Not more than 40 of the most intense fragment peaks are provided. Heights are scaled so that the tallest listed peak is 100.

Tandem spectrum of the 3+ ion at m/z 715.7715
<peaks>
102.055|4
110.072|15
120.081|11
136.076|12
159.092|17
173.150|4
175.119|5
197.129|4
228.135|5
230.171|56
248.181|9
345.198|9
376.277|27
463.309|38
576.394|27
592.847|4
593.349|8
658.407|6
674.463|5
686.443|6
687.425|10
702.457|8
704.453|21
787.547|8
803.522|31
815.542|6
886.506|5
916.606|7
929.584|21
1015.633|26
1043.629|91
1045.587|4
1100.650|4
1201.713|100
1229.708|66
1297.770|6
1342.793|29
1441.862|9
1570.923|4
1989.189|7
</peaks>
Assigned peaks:
376.277: y1 +K[TMT6plex]
463.309: y2 +S
576.394: y3 +L
704.453: y4 +Q
803.522: y5 +V
916.606: y6 +I
345.198: b1 +[TMT6plex]-D
702.457: b2 +K[TMT6plex]
815.542: b3 +I
929.584: b4 +N
1043.629: b5 +N
1229.708: b6 +W
1342.793: b7 +I
1441.862: b8 +V
686.443: y4-H2O
687.425: y4-NH3
674.463: a2
787.547: a3
1015.633: a5
1201.713: a6
228.135: int IN
159.092: imm(W)
230.171: tag ion
Call: [TMT6plex]-DK[TMT6plex]INNWIVQLSK[TMT6plex]
Confidence: firm, 99%
Modifications: a TMT 6/10/11-plex tag on the N-terminus, a TMT 6/10/11-plex tag on K2 and a TMT 6/10/11-plex tag on K12 | Elemental formula: C90[13C]12H168N21[15N]3O25 | Error: +0.0 ppm | Explained intensity: 85% | Bond coverage: 11 of 11 | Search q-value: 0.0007 | Order not fixed by the main ion series: none

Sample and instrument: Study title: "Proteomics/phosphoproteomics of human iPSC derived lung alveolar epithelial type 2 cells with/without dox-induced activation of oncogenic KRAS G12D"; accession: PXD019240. Sample species: Homo sapiens. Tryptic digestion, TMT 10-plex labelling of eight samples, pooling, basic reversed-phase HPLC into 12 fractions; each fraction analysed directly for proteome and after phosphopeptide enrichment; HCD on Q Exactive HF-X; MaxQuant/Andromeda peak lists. Sample details: strain: iPSC line with NKX2-1 GFP and SFTPC tdTomato reporters; material: iPSC-derived alveolar epithelial type 2 cells; genotype: doxycycline-inducible KRAS G12D in AAVS1; extract: whole proteome; tmt mix: doxycycline vs vehicle. Digestion: trypsin. Acquisition was done on Q Exactive HF-X. Processing: isotope clusters collapsed and converted to charge 1; other peaks left as measured.